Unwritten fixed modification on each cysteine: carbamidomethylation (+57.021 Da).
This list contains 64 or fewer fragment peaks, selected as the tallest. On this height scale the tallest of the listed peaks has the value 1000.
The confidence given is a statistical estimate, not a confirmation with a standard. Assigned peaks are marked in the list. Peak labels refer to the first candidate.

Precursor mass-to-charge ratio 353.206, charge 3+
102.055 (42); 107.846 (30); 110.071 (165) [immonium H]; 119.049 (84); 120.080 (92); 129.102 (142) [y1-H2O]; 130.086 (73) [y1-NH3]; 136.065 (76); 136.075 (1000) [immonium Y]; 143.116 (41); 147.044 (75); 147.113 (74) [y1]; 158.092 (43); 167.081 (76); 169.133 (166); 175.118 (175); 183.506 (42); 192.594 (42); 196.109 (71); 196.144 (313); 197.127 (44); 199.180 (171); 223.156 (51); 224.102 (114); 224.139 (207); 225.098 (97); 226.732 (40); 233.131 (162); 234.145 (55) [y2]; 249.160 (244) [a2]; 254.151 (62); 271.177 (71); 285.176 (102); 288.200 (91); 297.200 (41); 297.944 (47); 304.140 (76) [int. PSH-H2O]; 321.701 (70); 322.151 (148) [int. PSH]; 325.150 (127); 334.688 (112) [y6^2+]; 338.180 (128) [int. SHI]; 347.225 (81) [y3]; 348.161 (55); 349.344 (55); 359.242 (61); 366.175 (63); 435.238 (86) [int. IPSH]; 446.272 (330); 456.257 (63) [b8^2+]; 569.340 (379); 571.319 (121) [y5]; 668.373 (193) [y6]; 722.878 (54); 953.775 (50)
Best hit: YLIPSHISK - 99%
Formula: C50H80N12O13; Theoretical neutral mass: 1056.5968 Da; Precursor neutral mass: 1056.596 Da

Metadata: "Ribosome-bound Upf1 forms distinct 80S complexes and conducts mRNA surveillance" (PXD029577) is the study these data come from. The sample originates from Saccharomyces cerevisiae. The study asks when and how the nonsense-mediated mRNA decay factors Upf1, Upf2 and Upf3 associate with ribosomes in yeast. FLAG-tagged wild-type and mutant Upf proteins were immunopurified with their bound ribosomes, and the input and immunopurified ribosome fractions were analysed by mass spectrometry. Biological triplicates of each strain were measured in technical triplicate. enzyme=trypsin.